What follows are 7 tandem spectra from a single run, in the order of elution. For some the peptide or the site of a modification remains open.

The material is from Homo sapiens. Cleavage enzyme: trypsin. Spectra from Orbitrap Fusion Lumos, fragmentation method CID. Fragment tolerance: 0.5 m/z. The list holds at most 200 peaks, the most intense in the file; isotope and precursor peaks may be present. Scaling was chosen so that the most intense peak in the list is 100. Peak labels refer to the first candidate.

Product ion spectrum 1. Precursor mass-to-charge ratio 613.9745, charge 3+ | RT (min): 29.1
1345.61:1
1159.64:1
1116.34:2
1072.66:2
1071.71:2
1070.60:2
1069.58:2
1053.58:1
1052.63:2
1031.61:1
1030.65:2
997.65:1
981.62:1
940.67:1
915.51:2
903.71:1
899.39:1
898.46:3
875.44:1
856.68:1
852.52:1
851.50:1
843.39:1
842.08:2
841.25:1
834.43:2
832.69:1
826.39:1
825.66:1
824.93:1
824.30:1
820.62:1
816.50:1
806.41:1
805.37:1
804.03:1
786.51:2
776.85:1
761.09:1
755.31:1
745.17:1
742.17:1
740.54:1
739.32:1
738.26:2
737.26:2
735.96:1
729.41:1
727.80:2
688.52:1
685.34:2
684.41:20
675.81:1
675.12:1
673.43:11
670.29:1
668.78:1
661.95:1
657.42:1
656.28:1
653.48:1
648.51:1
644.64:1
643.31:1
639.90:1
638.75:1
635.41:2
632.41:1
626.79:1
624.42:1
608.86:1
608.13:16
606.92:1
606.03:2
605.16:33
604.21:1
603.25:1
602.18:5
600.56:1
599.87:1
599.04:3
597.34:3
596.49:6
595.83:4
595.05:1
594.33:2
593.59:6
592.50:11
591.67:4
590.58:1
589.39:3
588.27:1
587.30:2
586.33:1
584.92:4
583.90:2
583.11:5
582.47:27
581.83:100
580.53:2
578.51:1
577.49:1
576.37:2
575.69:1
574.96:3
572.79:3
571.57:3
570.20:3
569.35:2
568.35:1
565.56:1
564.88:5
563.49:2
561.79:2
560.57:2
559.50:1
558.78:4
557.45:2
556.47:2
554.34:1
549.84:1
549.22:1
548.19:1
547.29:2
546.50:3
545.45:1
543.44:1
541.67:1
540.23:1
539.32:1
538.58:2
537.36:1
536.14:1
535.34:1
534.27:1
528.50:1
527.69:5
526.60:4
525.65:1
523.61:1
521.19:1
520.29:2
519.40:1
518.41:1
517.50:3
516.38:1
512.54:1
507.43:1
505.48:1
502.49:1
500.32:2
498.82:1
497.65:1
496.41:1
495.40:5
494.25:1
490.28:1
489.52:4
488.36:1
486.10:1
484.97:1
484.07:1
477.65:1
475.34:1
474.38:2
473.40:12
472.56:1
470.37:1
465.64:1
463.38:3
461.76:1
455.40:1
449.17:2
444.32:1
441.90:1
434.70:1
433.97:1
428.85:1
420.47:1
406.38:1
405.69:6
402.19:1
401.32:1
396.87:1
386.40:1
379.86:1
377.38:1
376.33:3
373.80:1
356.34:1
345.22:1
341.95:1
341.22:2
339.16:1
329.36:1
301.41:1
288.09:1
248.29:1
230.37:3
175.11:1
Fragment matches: 376.33 = y1; 377.38 = y1 iso1; 405.69 = y5²⁺; 463.38 = y6²⁺; 473.40 = y2; 474.38 = y2 iso1; 527.69 = y7²⁺; 592.50 = y8²⁺; 608.13 = prec-H2O³⁺; 684.41 = b10²⁺; 727.80 = y11²⁺; 898.46 = b6-NH3; 899.39 = b6-NH3 iso1; 1030.65 = b7; 1031.61 = b7 iso1
Ranked matches:
- [TMT6plex]-RAAEEEDEADPK[TMT6plex] with a sodium ion in place of a proton (+21.982 Da) (unlocalised)	0.90
Species: Homo sapiens
Neutral mass: 1838.902 Da

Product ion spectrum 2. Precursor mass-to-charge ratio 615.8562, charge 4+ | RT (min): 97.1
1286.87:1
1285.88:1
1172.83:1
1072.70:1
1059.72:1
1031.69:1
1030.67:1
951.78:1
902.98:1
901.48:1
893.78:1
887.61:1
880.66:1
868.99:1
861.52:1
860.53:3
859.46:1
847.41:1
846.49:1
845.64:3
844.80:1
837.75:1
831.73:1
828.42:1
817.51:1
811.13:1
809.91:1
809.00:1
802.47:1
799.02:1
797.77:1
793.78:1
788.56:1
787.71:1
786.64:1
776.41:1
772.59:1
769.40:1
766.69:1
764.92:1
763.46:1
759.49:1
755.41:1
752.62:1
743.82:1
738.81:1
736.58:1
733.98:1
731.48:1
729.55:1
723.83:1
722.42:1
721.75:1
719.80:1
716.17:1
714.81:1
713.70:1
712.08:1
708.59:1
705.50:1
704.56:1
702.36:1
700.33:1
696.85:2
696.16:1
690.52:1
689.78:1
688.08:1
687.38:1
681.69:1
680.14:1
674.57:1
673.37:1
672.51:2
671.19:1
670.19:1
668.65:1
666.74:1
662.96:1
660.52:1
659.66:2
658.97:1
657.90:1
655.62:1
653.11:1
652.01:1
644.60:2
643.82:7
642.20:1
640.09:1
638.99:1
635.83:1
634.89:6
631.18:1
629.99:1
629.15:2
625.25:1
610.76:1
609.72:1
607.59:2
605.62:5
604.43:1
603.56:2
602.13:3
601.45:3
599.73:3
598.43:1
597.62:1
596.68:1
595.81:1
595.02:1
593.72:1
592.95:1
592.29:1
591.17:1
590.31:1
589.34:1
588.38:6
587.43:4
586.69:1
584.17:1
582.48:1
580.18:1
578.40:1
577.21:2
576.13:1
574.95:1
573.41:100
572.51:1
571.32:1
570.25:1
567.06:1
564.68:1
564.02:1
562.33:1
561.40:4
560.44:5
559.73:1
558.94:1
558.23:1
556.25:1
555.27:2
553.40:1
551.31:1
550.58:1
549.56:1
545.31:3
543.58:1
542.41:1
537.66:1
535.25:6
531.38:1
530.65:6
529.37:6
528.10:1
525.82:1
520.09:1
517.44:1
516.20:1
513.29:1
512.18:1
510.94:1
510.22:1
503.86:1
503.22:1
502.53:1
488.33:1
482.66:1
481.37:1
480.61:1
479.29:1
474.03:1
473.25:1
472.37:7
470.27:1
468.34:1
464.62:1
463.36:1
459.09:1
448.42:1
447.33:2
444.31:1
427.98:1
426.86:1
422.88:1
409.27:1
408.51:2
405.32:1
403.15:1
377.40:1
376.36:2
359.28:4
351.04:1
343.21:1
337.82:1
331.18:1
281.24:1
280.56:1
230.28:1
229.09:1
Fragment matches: no assignments
Ranked matches: unassigned
Neutral mass: 2459.396 Da

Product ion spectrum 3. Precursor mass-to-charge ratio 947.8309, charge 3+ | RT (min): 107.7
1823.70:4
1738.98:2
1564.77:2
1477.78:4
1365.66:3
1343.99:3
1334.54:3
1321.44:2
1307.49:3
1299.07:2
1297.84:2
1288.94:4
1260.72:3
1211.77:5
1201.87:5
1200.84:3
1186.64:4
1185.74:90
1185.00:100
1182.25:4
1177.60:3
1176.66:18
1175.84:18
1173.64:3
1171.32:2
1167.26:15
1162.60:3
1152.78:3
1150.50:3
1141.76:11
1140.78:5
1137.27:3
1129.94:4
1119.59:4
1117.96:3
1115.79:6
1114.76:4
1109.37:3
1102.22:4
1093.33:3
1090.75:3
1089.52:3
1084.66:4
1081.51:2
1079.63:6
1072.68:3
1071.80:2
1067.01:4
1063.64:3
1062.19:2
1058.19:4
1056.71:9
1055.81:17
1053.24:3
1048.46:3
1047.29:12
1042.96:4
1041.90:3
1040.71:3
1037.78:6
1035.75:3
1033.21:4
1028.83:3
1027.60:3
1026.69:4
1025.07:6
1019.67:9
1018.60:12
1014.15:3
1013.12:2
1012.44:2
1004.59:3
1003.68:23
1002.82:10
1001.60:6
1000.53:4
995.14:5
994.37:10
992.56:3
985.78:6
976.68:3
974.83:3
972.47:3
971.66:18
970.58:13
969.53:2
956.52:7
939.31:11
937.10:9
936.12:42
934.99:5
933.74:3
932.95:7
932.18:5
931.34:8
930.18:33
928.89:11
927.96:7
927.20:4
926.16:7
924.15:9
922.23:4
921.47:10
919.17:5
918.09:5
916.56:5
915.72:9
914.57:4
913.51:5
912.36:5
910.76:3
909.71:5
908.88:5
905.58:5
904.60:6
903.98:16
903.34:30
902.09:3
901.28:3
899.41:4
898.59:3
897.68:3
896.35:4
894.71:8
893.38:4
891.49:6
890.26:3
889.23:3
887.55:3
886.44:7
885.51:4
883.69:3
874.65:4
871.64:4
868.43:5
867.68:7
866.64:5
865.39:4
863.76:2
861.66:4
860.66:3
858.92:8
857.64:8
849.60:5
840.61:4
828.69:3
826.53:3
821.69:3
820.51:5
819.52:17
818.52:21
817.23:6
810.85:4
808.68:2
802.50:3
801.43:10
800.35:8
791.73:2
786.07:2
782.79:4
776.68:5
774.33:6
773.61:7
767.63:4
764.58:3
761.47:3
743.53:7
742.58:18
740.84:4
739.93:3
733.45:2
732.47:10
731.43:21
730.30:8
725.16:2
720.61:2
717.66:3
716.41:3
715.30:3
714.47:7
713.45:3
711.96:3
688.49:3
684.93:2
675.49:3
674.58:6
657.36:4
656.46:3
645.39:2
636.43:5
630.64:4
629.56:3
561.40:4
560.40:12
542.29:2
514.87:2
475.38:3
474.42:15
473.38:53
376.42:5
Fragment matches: 473.38 = y2; 474.42 = y2 iso1; 560.40 = y3; 561.40 = y3 iso1; 731.43 = y5; 732.47 = y5 iso1; 742.58 = b5; 743.53 = b5 iso1; 801.43 = y6-NH3; 802.50 = y6-NH3 iso1; 818.52 = y6; 857.64 = b6; 903.34 = b17-H2O²⁺; 936.12 = y18²⁺; 970.58 = b7; 1018.60 = y8; 1019.67 = y8 iso1; 1055.81 = b20²⁺; 1114.76 = b9; 1175.84 = b23-H2O²⁺; 1185.00 = b23²⁺
Ranked matches:
- [TMT6plex]-AQSLIDLGSSSSTSSTASLSGNSPK[TMT6plex] isolated at M+1	0.35
- [TMT6plex]-AQ[Deamidated]SLIDLGSSSSTSSTASLSGNSPK[TMT6plex]	0.30
The extra dalton could be deamidation or an isotope peak.
Neutral mass: 2840.471 Da (M+1 peak)

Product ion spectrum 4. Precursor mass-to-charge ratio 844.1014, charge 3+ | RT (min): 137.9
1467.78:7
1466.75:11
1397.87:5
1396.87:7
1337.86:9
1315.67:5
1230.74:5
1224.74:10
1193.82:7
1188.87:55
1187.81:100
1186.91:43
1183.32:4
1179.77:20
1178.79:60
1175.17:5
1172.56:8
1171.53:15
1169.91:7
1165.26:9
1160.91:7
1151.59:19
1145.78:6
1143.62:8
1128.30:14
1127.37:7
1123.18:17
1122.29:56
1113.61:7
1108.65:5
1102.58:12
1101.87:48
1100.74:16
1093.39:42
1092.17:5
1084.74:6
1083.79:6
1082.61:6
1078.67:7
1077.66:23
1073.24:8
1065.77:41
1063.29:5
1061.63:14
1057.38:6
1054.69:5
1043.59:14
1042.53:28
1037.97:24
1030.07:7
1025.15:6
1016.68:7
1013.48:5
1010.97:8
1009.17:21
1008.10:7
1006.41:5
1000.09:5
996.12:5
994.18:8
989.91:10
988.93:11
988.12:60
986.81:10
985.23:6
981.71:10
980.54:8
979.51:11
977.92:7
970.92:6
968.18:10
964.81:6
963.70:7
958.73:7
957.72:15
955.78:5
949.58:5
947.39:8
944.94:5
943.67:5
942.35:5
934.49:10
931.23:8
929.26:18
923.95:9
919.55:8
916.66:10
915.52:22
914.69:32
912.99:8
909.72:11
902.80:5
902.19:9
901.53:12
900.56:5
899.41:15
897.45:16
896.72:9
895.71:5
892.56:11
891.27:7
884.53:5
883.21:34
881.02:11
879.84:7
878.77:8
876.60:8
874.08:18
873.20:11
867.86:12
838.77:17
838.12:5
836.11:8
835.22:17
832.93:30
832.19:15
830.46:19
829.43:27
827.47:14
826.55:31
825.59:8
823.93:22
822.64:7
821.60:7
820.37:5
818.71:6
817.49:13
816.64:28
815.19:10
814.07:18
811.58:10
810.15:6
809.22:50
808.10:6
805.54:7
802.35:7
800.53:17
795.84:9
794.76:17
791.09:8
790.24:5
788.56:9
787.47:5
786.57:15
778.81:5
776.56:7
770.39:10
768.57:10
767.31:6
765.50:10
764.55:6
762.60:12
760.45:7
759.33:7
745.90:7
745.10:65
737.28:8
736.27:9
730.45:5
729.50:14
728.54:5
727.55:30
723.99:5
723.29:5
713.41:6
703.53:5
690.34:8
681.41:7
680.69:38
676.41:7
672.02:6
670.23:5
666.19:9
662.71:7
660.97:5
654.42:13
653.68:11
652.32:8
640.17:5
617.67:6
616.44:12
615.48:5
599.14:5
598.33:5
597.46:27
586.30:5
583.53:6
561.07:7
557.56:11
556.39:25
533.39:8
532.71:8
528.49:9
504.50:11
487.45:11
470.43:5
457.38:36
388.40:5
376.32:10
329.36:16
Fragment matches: 329.36 = b1; 457.38 = b2; 556.39 = b3; 557.56 = b3 iso1; 727.55 = b10²⁺; 745.10 = y13²⁺; 768.57 = y7-H2O; 786.57 = y7; 787.47 = y7 iso1; 809.22 = b11²⁺; 826.55 = y8-NH3; 827.47 = y8-NH3 iso1; 873.20 = b13²⁺; 914.69 = y9 or b14-H2O²⁺; 988.12 = y17²⁺; 1009.17 = b16²⁺; 1042.53 = b7; 1043.59 = b7 iso1; 1065.77 = b17²⁺; 1077.66 = y10; 1078.67 = y10 iso1; 1101.87 = y19²⁺; 1122.29 = b18²⁺; 1178.79 = b19²⁺; 1224.74 = y11; 1337.86 = y12
Ranked matches:
- [TMT6plex]-VQVPNC[Carbamidomethyl]DEIFYAGTGNLLLR with a sodium ion in place of a proton (+21.982 Da) (unlocalised)	0.90
Species: Homo sapiens
Neutral mass: 2529.282 Da

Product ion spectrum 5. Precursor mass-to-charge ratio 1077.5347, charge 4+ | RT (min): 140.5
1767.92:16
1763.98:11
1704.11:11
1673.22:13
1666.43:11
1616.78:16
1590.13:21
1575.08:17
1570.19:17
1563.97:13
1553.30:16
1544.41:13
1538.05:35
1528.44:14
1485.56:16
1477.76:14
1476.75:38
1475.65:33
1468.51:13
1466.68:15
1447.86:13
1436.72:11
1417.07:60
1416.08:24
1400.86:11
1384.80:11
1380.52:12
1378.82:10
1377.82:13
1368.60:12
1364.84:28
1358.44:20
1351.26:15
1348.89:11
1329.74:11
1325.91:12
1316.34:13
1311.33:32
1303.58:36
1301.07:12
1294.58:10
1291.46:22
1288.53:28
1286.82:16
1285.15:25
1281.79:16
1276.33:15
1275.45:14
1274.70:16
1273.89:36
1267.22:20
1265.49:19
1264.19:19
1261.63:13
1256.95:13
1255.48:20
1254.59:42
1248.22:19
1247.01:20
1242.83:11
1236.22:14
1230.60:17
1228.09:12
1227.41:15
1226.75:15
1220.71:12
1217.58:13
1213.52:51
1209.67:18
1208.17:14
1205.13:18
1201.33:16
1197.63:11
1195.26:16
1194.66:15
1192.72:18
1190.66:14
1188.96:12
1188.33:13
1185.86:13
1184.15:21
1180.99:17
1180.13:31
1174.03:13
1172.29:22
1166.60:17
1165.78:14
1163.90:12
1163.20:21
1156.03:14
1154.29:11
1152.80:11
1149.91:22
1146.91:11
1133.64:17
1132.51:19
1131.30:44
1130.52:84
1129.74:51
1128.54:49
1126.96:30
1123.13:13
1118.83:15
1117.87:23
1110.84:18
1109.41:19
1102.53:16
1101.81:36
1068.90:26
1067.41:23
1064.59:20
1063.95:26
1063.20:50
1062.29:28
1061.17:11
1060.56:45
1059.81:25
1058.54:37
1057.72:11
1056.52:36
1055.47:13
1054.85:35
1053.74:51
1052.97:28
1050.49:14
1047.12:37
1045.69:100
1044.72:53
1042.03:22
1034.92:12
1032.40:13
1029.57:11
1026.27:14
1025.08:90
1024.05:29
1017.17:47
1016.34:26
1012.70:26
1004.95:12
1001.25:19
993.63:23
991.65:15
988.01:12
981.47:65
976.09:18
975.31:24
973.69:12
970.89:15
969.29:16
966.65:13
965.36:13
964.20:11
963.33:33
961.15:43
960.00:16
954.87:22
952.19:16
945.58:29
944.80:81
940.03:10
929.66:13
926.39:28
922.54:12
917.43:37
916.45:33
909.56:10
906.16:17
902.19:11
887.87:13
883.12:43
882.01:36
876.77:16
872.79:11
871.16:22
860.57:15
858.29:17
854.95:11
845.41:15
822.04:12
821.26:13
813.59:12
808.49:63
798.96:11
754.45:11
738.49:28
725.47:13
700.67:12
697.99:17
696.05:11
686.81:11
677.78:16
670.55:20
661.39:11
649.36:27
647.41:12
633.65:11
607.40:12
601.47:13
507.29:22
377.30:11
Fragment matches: 507.29 = y2; 813.59 = b5; 981.47 = b7-H2O or y12²⁺; 1052.97 = b16²⁺; 1060.56 = y23³⁺; 1101.81 = y15²⁺; 1128.54 = b8; 1130.52 = y16²⁺; 1475.65 = y10; 1476.75 = y21²⁺
Ranked matches:
- [TMT6plex]-QVINEGEEPENFFWVGIGAQK[TMT6plex]PYDDDAEYMK[TMT6plex] isolated at M+1	0.45
- [TMT6plex]-QVINEGEEPENFFWVGIGAQ[Deamidated]K[TMT6plex]PYDDDAEYMK[TMT6plex]	0.25
The extra dalton could be deamidation or an isotope peak.
Neutral mass: 4306.110 Da (M+1 peak)

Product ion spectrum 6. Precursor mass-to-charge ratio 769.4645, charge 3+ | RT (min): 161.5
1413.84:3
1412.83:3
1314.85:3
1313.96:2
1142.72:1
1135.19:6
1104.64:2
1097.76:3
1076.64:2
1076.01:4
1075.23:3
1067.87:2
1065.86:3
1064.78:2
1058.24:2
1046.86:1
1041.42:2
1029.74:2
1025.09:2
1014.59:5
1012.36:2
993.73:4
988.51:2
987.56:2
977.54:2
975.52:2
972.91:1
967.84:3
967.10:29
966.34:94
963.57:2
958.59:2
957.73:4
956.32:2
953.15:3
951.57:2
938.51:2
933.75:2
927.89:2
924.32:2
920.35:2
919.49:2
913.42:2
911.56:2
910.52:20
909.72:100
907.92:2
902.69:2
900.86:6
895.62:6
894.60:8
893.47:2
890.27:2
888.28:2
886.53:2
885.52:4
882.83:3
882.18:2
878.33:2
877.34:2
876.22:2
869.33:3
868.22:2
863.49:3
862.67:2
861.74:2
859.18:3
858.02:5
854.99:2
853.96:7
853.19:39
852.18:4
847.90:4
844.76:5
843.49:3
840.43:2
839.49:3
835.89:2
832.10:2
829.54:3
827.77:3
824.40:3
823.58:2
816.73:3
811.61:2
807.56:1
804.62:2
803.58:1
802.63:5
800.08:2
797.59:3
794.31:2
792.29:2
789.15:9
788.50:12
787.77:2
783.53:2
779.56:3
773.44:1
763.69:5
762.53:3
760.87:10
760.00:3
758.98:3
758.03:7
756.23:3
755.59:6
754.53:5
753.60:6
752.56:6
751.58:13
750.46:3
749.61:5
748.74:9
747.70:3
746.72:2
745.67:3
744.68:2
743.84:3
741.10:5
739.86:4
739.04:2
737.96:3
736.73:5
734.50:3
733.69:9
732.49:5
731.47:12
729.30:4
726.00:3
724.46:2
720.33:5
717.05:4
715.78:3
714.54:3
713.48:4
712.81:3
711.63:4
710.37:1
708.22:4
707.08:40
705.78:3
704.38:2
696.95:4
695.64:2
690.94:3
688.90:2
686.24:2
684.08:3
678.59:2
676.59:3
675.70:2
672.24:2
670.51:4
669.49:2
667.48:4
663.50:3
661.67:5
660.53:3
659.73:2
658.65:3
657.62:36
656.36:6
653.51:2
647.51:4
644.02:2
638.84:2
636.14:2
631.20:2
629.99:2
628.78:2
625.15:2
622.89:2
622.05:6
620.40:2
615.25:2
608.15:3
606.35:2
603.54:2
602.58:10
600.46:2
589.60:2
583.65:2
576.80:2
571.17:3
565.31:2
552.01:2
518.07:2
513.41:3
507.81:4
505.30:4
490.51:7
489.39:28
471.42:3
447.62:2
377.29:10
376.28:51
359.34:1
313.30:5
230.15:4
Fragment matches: 376.28 = y1; 377.29 = y1 iso1; 489.39 = y2; 490.51 = y2 iso1; 513.41 = b3; 602.58 = y3; 603.54 = y3 iso1; 657.62 = b11²⁺; 707.08 = b12²⁺; 713.48 = y4-H2O; 731.47 = y4; 732.49 = y4 iso1; 788.50 = b13²⁺; 853.19 = b14²⁺; 894.60 = y5; 909.72 = b15²⁺; 966.34 = b16²⁺; 993.73 = y6; 1014.59 = b8; 1412.83 = b12
Ranked matches:
- [TMT6plex]-GIIPYAGIDLAVYELLK[TMT6plex]	0.90
Theoretical neutral mass: 2305.3703 Da
Intensity explained: 45%
Cleavages seen: 8 of 16
Species: Homo sapiens
Neutral mass: 2305.372 Da

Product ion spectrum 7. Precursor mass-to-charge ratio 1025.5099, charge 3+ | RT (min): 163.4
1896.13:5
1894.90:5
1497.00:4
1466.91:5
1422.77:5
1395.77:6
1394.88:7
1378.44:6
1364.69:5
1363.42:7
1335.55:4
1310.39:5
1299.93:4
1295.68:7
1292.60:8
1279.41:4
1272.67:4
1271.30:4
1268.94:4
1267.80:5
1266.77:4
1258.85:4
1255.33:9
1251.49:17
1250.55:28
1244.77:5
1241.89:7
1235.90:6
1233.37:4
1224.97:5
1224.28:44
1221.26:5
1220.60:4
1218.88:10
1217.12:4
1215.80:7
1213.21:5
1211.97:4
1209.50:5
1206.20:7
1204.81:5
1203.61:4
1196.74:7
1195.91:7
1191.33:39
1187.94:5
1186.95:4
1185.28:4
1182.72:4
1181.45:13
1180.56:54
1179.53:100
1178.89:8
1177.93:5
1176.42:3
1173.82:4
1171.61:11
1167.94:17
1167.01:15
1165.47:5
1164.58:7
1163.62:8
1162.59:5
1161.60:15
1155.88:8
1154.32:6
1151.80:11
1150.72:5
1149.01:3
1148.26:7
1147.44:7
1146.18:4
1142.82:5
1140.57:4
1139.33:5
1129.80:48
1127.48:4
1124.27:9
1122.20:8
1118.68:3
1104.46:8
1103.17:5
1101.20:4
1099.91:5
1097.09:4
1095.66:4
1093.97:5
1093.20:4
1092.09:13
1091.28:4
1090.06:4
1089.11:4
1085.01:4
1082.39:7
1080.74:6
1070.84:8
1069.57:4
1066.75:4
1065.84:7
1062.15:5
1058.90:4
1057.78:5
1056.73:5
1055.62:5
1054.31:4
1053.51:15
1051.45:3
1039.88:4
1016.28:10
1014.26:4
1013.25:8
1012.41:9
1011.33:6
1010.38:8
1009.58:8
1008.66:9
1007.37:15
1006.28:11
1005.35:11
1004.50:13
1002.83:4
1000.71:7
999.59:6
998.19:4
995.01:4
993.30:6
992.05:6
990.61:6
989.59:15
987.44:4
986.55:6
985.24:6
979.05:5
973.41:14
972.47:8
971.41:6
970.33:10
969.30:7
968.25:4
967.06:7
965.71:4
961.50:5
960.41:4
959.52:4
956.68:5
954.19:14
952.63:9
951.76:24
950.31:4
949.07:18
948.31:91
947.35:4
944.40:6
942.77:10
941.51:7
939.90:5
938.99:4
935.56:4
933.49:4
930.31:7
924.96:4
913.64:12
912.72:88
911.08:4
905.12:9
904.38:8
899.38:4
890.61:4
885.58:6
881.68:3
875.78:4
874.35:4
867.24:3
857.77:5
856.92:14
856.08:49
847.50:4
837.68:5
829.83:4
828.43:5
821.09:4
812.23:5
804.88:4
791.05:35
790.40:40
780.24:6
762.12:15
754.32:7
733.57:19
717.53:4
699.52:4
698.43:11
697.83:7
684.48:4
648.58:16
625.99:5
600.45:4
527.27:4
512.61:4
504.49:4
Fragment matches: 648.58 = b9²⁺; 733.57 = b11²⁺; 754.32 = y6; 762.12 = b12²⁺; 790.40 = b13²⁺; 856.08 = b14²⁺; 912.72 = b15²⁺; 948.31 = b16²⁺; 1007.37 = y9-H2O; 1016.28 = b18-H2O²⁺; 1053.51 = b19²⁺; 1069.57 = b7; 1082.39 = y10; 1104.46 = b20²⁺; 1151.80 = b21-H2O²⁺; 1161.60 = y11-H2O; 1162.59 = y11-H2O iso1; 1179.53 = y11; 1180.56 = y11 iso1; 1182.72 = b8; 1250.55 = y12; 1251.49 = y12 iso1; 1295.68 = b9; 1394.88 = b10; 1395.77 = b10 iso1
Ranked matches:
- [TMT6plex]-YAETLFDILVAGGMLAPGGTLADDM[Oxidation]MR isolated at M+1	0.40
Neutral mass: 3073.508 Da (M+1 peak)